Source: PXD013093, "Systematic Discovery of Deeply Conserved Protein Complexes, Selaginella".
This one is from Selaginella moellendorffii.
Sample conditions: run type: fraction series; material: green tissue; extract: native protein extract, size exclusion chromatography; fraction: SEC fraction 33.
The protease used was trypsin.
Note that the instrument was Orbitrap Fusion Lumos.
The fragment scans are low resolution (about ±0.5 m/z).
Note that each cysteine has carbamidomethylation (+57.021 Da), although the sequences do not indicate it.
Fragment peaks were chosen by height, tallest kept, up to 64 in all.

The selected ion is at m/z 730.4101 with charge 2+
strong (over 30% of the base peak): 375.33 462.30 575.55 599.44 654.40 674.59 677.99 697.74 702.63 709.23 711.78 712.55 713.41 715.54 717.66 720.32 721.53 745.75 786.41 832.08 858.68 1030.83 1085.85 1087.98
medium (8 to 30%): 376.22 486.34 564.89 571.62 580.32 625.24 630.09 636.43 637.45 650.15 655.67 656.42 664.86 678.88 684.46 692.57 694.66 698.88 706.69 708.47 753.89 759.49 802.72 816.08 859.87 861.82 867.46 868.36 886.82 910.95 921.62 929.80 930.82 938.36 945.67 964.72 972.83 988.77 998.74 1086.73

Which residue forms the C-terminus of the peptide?
The residue is arginine (R).

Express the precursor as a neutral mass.
The m/z less the proton mass (1.00728), all multiplied by 2, is 1458.806 Da.

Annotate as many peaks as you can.
y3 at 375.33, y3+i at 376.22, y4 at 462.30, y5 at 575.55, y6 at 674.59, b8 at 715.54, precursor-18(2+) at 721.53, y7 at 745.75, b9 at 786.41, y8 at 858.68, y9 at 929.80, b11 at 998.74, y10 at 1030.83, b12 at 1085.85, b12+i at 1086.73, y11 at 1087.98

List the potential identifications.
ADVSGTALAVISSLR
Reliability: 0.99

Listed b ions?
b8, b9, b11 and b12.